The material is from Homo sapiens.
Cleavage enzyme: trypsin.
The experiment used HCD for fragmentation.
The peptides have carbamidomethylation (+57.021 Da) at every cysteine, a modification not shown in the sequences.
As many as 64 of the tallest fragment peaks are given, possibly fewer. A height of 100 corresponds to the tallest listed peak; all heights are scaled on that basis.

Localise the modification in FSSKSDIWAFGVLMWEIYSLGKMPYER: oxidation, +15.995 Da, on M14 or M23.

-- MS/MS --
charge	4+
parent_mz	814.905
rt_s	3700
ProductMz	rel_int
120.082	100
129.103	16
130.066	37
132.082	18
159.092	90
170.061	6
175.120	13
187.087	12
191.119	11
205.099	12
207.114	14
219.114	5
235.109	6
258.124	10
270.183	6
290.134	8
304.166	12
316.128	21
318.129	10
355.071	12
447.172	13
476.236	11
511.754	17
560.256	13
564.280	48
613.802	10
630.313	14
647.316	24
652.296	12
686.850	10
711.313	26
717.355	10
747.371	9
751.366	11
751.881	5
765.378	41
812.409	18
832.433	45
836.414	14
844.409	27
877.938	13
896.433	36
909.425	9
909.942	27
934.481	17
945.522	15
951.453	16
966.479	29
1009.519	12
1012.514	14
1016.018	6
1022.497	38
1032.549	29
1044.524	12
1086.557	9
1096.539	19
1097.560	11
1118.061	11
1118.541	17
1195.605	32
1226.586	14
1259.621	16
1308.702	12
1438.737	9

Localization to M23 is in line with y(5) at 711.313, y(13)²⁺ at 844.409 and y(7) at 896.433; localization to M14 is not. The modified site is M23, giving FSSKSDIWAFGVLMWEIYSLGKM[Oxidation]PYER.

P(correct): 99%
Peak labels:
imm F: 120.08
imm W: 159.09
y(4): 564.28
y(7)-CH4SO: 832.43
b(7): 765.38
b(9): 1022.50
y(7): 896.43
y(15)²⁺: 966.48
y(9)-CH4SO: 1032.55
y(13)²⁺: 844.41
y(14)²⁺: 909.94
y(5): 711.31
y(5)-CH4SO: 647.32
internal WE: 316.13
y(9): 1096.54
b(9)²⁺: 511.75
y(15)-CH4SO²⁺: 934.48
b(8): 951.45
y(10): 1259.62
y(8)-CH4SO: 945.52
a(2): 207.11
b(11): 1226.59
y(10)²⁺: 630.31
internal MWE: 447.17
y(1): 175.12
y(14)-CH4SO²⁺: 877.94
internal LMWE: 560.26
y(2): 304.17
y(17)²⁺: 1044.52
internal FG: 205.10
b(6): 652.30
y(8): 1009.52
y(11)-CH4SO: 1308.70
y(18)²⁺: 1118.06
y(12)²⁺: 751.37
b(8)²⁺: 476.24
internal AF-CO: 191.12
y(11)²⁺: 686.85
internal MW: 318.13
b(11)²⁺: 613.80
internal WA: 258.12
b(13): 1438.74
b(7)-H2O: 747.37
internal MW-CO: 290.13
b(2): 235.11
internal GVL: 270.18
y(16)²⁺: 1016.02
internal AF: 219.11